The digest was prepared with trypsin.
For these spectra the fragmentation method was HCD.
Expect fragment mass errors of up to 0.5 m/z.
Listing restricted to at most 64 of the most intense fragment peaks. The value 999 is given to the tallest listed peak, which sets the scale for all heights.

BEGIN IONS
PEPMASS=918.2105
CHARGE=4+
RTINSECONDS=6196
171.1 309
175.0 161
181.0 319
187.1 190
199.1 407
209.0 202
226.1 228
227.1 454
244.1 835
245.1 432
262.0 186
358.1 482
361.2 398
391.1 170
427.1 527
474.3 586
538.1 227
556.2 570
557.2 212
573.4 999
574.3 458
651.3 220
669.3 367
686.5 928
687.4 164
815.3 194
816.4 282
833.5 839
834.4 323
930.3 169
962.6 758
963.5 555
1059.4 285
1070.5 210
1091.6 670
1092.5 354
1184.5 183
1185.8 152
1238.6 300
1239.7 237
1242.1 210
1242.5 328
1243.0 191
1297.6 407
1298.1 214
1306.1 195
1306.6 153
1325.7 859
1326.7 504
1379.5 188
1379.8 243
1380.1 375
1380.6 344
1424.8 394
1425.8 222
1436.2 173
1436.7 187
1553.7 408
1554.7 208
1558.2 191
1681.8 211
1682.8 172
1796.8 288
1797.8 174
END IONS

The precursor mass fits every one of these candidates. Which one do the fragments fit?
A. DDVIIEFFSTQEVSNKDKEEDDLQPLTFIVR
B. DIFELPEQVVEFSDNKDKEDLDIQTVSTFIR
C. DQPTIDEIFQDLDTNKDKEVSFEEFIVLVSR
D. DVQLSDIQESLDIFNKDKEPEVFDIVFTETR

Option C: DQPTIDEIFQDLDTNKDKEVSFEEFIVLVSR.

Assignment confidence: almost certain
Peak assignments: 573.4 y(5)+ | 686.5 y(6)+ | 1325.7 y(11)+ | 833.5 y(7)+ | 244.1 b(2)+ | 962.6 y(8)+ | 1091.6 y(9)+ | 474.3 y(4)+ | 963.5 y(8)+ M+1 | 1326.7 y(11)+ M+1 | 574.3 y(5)+ M+1 | 227.1 b(2)-NH3+ | 1553.7 y(13)+ | 361.2 y(3)+ | 1424.8 y(12)+ | 1380.1 y(23)++ | 1092.5 y(9)+ M+1 | 1242.5 y(21)++ | 834.4 y(7)+ M+1 | 181.0 y(3)++ | 1238.6 y(10)+ | 1796.8 y(15)+ | 1059.4 b(9)+ | 816.4 b(14)++ or y(7)-NH3+ | 1239.7 y(10)+ M+1 | 226.1 b(2)-H2O+ | 1425.8 y(12)+ M+1 | 1681.8 y(14)+ | 1070.5 y(18)++ | 1554.7 y(13)+ M+1 | 1306.1 y(22)++ | 1558.2 y(26)++ | 1436.7 y(24)++ | 262.0 y(2)+ | 1184.5 y(20)++ | 1797.8 y(15)+ M+1 | 1682.8 y(14)+ M+1 | 687.4 y(6)+ M+1 | 175.0 y(1)+ | 1185.8 y(30)+++